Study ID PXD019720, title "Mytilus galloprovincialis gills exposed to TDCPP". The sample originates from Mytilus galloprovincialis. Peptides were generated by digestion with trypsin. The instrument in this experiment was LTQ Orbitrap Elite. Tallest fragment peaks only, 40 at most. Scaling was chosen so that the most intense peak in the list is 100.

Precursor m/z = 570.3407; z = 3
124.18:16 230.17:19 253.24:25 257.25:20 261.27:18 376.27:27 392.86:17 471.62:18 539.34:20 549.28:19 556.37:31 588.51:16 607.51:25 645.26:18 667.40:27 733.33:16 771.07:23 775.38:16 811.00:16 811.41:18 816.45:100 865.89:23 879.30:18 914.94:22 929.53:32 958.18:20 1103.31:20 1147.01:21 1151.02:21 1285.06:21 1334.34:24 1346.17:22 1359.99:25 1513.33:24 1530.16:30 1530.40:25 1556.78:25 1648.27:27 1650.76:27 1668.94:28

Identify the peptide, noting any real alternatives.
[+229.1629]-QVVMEILQYK[+229.1629]
Confidence: very strong, 99%

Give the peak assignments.
230.17 intact tag; 376.27 y(1); 539.34 y(2); 556.37 b(3); 667.40 y(3); 816.45 b(5); 929.53 b(6)

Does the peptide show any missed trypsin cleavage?
None.

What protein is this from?
Prefoldin alpha subunit (MGAL_10B011075, A0A8B6E471), residues 130 to 139.

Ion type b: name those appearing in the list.
b3, b5 and b6.

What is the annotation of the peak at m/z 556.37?
At m/z 556.37 the ion is b(3), which denotes the first 3 residues (QVV), charge 1+.